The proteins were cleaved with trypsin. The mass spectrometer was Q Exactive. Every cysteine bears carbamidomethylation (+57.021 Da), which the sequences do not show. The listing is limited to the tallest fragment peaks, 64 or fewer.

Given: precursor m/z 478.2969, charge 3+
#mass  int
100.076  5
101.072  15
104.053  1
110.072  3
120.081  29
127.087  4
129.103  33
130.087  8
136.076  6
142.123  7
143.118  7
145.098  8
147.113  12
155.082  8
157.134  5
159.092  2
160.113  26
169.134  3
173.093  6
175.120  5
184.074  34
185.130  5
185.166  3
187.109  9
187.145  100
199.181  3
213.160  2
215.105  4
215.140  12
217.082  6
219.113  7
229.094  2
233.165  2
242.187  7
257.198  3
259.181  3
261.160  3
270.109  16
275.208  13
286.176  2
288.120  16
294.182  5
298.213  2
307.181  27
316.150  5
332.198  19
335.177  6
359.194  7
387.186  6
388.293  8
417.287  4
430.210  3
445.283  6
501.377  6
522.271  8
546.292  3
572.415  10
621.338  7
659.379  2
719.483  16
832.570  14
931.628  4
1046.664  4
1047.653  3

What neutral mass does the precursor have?
In daltons, 1431.869, from (m/z − 1.00728) × 3.

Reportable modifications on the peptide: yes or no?
None to report.

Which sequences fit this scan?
{"TIATDVLFALLKK": "confident"}

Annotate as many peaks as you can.
147.113 (y1), 275.208 (y2), 388.293 (y3), 501.377 (y4), 572.415 (y5), 719.483 (y6), 832.570 (y7), 931.628 (y8), 1046.664 (y9), 215.140 (b2), 286.176 (b3), 129.103 (y1-H2O), 130.087 (y1-NH3), 257.198 (y2-H2O), 187.145 (a2), 270.109 (internal ATD-H2O), 288.120 (internal ATD), 298.213 (internal ALL), 316.150 (internal TDV), 332.198 (internal LFA), 387.186 (internal ATDV), 445.283 (internal LFAL), 120.081 (imm. F)